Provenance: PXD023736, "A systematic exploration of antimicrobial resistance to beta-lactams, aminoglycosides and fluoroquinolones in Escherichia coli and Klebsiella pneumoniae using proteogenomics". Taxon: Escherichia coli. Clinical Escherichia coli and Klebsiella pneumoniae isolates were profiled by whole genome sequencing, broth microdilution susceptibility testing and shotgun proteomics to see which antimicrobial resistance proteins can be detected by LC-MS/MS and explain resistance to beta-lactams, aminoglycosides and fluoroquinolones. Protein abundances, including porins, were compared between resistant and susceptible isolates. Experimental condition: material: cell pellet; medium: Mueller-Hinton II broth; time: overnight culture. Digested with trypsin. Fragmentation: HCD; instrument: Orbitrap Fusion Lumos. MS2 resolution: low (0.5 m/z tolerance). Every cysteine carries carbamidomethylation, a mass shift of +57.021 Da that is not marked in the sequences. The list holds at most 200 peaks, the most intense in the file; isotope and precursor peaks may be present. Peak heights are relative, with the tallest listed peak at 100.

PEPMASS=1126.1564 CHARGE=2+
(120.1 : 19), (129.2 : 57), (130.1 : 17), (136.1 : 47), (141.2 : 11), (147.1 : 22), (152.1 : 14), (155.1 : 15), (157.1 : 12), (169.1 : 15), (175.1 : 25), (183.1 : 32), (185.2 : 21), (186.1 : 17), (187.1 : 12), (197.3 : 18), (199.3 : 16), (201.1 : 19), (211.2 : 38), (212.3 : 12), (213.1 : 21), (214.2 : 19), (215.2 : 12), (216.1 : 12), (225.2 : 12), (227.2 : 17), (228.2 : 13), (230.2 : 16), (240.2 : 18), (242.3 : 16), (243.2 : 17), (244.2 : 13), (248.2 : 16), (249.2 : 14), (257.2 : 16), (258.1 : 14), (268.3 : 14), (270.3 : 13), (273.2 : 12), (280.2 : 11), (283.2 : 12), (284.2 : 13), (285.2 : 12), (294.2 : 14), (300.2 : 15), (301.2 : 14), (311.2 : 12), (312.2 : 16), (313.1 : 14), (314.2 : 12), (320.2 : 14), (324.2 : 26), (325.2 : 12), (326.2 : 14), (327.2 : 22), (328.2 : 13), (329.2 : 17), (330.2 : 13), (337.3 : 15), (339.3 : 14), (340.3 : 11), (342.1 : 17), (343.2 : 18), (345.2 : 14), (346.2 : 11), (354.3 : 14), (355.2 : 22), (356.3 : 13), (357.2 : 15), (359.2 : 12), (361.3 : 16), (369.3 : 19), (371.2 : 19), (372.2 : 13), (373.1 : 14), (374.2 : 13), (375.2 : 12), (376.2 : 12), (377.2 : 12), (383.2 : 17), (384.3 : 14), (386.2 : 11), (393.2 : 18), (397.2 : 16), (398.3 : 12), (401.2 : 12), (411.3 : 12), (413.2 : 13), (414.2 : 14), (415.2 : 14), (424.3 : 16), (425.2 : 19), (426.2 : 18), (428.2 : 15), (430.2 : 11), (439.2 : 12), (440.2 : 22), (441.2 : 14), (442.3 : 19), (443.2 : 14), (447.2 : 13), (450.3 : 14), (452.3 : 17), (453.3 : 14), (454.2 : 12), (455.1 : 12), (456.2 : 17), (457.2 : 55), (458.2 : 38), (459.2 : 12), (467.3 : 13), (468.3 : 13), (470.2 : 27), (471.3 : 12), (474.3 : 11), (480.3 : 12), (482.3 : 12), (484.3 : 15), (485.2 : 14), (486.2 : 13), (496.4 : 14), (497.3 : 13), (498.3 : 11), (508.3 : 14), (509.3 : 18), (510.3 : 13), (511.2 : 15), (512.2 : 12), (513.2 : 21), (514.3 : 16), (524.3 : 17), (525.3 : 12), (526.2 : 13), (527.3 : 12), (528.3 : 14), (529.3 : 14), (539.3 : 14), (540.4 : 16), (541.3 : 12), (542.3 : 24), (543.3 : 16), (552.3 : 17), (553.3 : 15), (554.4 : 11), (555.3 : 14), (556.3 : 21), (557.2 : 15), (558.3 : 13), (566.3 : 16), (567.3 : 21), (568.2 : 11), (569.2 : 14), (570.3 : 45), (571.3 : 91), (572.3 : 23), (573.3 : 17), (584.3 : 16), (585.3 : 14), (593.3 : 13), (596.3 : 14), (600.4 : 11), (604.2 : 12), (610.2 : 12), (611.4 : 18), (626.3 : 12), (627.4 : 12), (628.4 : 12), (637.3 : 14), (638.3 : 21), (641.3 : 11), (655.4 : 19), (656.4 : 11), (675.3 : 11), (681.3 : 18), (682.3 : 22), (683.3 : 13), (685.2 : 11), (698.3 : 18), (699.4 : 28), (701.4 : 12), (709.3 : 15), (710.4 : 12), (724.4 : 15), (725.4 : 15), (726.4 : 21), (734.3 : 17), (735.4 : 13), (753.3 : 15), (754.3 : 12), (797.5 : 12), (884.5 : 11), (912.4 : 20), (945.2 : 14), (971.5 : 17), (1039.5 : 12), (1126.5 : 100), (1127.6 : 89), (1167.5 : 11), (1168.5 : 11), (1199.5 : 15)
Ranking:
#1 KLLDNAAADLAAISGQKPLITK: 0.99
Mods: none
Error: +1.6 ppm
Intensity explained: 17%
Protein match: Large ribosomal subunit protein uL5 (rplE, P62401)
Protein's organism: Escherichia coli
Fragment assignments: 147.1 y1 +K; 248.2 y2 +T; 474.3 y4 +LI; 571.3 y5 +P; 699.4 y6 +K; 884.5 y8 +GQ; 971.5 y9 +S; 355.2 b3 +KLL; 470.2 b4 +D; 584.3 b5 +N; 655.4 b6 +A; 726.4 b7 +A; 797.5 b8 +A; 912.4 b9 +D; 1167.5 b12 +LAA; 129.2 y1-H2O; 452.3 b4-H2O; 566.3 b5-H2O; 637.3 b6-H2O; 638.3 b6-NH3; 709.3 b7-NH3; 327.2 a3; 442.3 a4; 556.3 a5; 627.4 a6; 572.3 y5 iso1